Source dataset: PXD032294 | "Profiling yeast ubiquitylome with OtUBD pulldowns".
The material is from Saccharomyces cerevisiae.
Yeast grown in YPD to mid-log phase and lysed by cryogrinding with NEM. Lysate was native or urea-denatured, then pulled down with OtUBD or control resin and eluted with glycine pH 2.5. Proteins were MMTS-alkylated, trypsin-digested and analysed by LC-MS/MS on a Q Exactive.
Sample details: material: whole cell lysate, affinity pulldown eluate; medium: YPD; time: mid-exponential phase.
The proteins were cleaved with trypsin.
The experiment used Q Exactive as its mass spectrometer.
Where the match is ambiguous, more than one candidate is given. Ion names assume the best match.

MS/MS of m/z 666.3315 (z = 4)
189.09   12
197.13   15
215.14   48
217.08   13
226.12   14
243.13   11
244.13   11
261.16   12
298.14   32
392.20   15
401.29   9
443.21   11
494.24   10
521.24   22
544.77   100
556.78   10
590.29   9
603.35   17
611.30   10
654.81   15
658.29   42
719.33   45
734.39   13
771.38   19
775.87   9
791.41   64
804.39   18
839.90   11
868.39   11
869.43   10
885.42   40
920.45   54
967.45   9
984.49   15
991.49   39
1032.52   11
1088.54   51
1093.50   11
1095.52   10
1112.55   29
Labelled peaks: 189.09: a(2) | 197.13: PV internal | 215.14: EL-CO internal | 217.08: b(2) | 243.13: EL internal | 244.13: y(2)-NH3 | 261.16: y(2) | 392.20: y(3) | 443.21: y(7) 2+ | 494.24: NLHE internal | 521.24: y(4) | 556.78: y(10) 2+ | 590.29: b(10) 2+ | 654.81: b(11) 2+ | 658.29: y(5) | 719.33: b(12) 2+ | 771.38: y(6) | 775.87: b(13) 2+ | 804.39: b(14) 2+ | 839.90: b(15) 2+ | 868.39: y(7)-NH3 | 869.43: b(8) | 885.42: y(7) | 967.45: y(8)-NH3 | 984.49: y(8) | 1032.52: b(9) | 1095.52: y(10)-NH3 | 1112.55: y(10)
First choice: TDKDGRPVYFEELGAVNLHEMNK
Confidence in the match: firm
Chemical formula: C116H180N32O38S
Error: +4.2 ppm
Matched intensity: 54%
Bond coverage: 15 of 22
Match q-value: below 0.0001
Protein: SEC14 cytosolic factor (SEC14, P24280)
Protein's organism: Saccharomyces cerevisiae
Residues the ladder does not order: T1-D2, K3-V8, N22-K23